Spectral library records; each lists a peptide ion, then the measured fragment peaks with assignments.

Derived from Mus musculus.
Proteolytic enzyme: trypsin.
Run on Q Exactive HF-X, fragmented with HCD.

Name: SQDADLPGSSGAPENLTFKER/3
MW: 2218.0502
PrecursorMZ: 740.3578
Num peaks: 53
155.0814 58 PG internal
169.1334 76
172.1078 51
175.1189 107 y1
181.0607 93
197.1284 77
201.1232 38
211.1439 46 LP internal
216.0978 266 b2
242.1135 69 PGS internal
244.0928 30 QD internal
246.1560 37
302.0975 175 DAD internal
304.1646 27 y2
311.1345 44
314.0976 61 b3-NH3
331.1245 180 b3
385.1343 29 b4-NH3
402.1609 35 b4
421.1819 36
429.2082 59
439.1932 69
457.2035 138 PGSSGA internal
499.1754 67 b5-H2O
500.1635 50 b5-NH3
517.1885 99 b5
567.3033 102 y9++
579.3256 45 y4
585.2497 36
602.2753 37 a6
612.2599 39 b6-H2O
630.2748 55 b6
674.8494 32 y12++
680.3710 81 y5
795.3988 999 y15++
838.3628 51
851.9393 140 y16++
873.8849 63
907.4984 58 y7
909.4572 41 y17++
923.4189 63
944.9690 41 y18++
1002.4869 68 y19++
1070.8131 35
1116.5690 26 y9-NH3
1117.5500 17
1133.5939 507 y9
1204.6317 44 y10
1261.6517 76 y11
1348.6847 57 y12
1435.7256 22 y13
1492.7413 43 y14
1589.7941 80 y15
Chance of being right: 0.99

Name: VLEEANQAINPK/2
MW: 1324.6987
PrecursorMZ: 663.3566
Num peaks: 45
102.0553 133 immonium E
129.1024 69 y1-H2O
161.0710 65
175.1190 196
185.1648 347 a2
199.0502 999
213.1597 194 b2
243.1341 48
244.1653 143 y2
298.1174 68
312.0946 58
330.1331 26
341.1824 35 y3-NH3
342.2026 34 b3
358.2083 138 y3
401.1783 15
411.1645 35
418.2077 16
426.1737 16
471.3013 32
505.2360 26
542.3308 56 y5
592.2687 77
625.2560 16
670.3890 30 y6
724.3162 23
780.3309 41
781.3294 78
782.3312 121
784.4338 66 y7
851.3721 52
852.3701 100
853.3678 172
855.4728 75 y8
950.4350 42
951.4372 143
952.4374 277
984.5078 73 y9
1095.5387 15 y10-H2O
1113.5498 110 y10
1150.4780 22
1178.4799 31
1179.5012 17
1195.5010 31
1226.6346 10 y11
Chance of being right: 0.99

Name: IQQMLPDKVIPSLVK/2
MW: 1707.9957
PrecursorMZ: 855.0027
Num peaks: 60
120.0811 345
129.1025 528 y1-H2O
131.1184 180
136.0758 188
147.1130 318 y1
175.1193 389
225.1225 127 b2-NH3
242.1502 640 b2
246.1816 183 y2
251.1509 146
257.1248 161 QQ internal
260.1063 145 QM internal
341.1826 110 PDK internal
370.2088 672 b3
371.1381 99
373.1911 178 QML internal
397.2460 82 VIPS internal
425.2498 51
440.2494 61 PDKV internal
456.2267 56
473.2528 62 a4
484.2241 78 b4-NH3
486.2746 49
501.2492 377 b4
543.3511 722 y5
553.3384 218 PDKVI internal
586.3352 289 a5
614.3339 192 b5
646.3459 161
646.6776 232
647.0129 126
656.4354 129 y6
714.3923 101
725.9274 121 y13-NH3++
734.4390 142 y13++
798.4715 85 y14++
920.4874 282
949.5827 130
969.0130 354
969.5121 546
1076.5615 249
1077.0560 442
1095.6780 999 y10
1133.0826 61
1133.5938 101
1157.1167 67
1166.6577 198 b10
1167.6765 155
1208.7732 199 y11
1239.5530 47
1254.6644 79
1255.6499 41
1339.8167 136
1340.7909 73
1352.6644 39
1399.7334 47
1442.6938 42
1450.8257 71 y13-NH3
1464.7947 37
1467.8538 69 y13
Chance of being right: 0.99